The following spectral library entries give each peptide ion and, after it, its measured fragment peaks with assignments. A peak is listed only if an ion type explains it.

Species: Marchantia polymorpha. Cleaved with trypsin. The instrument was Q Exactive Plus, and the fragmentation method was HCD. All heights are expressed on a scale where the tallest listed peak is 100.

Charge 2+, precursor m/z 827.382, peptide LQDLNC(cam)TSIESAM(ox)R
101.071=5 <Imm-Q>
175.119=15 <y(1)>
183.112=5 <internal SI-H2O>
201.122=6 <internal SI>
214.153=6 <a(2)>
225.123=23 <b(2)-NH3>
228.133=4 <internal LN>
229.117=5 <internal DL>
242.149=68 <b(2)>
244.092=20 <internal QD>
275.080=4 <internal NC(cam)>
322.154=9 <y(2)>
329.190=4 <y(3)-CH4SO>
340.149=9 <b(3)-NH3>
343.160=7 <internal DLN>
357.176=100 <b(3)>
393.189=10 <y(3)>
416.224=11 <y(4)-CH4SO>
442.265=14 <a(4)>
470.261=10 <b(4)>
471.217=5 <internal QDLN>
480.222=32 <y(4)>
503.187=4 <internal DLNC(cam)>
545.267=11 <y(5)-CH4SO>
567.278=8 <b(5)-NH3>
584.306=9 <b(5)>
591.254=4 <y(5)-H2O>
609.264=35 <y(5)>
658.346=6 <y(6)-CH4SO>
722.352=16 <y(6)>
744.332=5 <b(6)>
745.383=18 <y(7)-CH4SO>
761.837=7 <y(13)-H2O^2>
809.380=40 <y(7)>
818.862=4 <p-NH3^2>
846.432=23 <y(8)-CH4SO>
910.429=48 <y(8)>
1006.460=22 <y(9)-CH4SO>
1070.460=41 <y(9)>
1120.502=35 <y(10)-CH4SO>
1184.501=57 <y(10)>
1233.589=11 <y(11)-CH4SO>
1297.589=20 <y(11)>
1348.615=37 <y(12)-CH4SO>
1395.575=3 <y(12)-NH3>
1412.610=55 <y(12)>
Confidence: 99%